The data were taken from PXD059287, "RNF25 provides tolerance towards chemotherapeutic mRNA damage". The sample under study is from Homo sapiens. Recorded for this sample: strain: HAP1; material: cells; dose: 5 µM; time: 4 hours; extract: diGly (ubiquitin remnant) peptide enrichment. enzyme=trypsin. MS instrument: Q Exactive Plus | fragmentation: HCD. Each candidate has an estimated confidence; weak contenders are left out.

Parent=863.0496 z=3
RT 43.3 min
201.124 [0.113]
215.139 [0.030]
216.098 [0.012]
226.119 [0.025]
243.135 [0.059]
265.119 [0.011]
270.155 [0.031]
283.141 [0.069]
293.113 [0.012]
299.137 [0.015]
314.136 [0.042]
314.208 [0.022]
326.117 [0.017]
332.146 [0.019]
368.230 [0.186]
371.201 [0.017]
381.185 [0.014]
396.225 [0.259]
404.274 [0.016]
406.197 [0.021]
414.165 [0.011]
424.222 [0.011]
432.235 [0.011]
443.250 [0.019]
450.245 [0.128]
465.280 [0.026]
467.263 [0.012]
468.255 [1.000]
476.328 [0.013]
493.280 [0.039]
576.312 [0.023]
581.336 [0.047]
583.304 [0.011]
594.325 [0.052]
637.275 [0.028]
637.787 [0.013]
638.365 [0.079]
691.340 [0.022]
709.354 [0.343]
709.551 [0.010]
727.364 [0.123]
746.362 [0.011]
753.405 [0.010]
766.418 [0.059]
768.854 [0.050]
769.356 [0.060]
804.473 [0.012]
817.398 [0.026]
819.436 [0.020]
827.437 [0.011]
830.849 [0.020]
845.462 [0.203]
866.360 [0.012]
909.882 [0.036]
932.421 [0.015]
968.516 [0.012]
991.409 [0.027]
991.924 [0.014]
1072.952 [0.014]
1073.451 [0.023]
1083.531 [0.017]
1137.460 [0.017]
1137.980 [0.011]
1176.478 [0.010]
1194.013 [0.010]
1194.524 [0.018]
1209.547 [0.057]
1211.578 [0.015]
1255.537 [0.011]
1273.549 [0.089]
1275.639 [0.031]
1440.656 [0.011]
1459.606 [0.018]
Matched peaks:
y4	583.30
y5 +Y	746.36
y6 +A	817.40
y7 +D	932.42
y9 +DE	1176.48
y10 +P	1273.55
y10++	637.28
y12 +GE	1459.61
y14++ +SN	830.85
y15++ +A	866.36
y16++ +S	909.88
y17++ +Y	991.41
y18++ +Y	1072.95
y19++ +E	1137.46
y20++ +I	1194.01
b2 +TV	201.12
b3 +I	314.21
b4 +E	443.25
y3-CH4SO	404.27
y6-CH4SO	753.41
y10-CH4SO	1209.55
y10-H2O	1255.54
y18++ isotope	1073.45
y20++ isotope	1194.52
Candidate peptides:
1. TVIEYYSASNGEPDEDAYDM[+15.9949]R[+10.0083]K[+8.0142] - probable, 90%
Elemental formula: C97[13C]12H161N21[15N]6O43S; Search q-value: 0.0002; Organism: Homo sapiens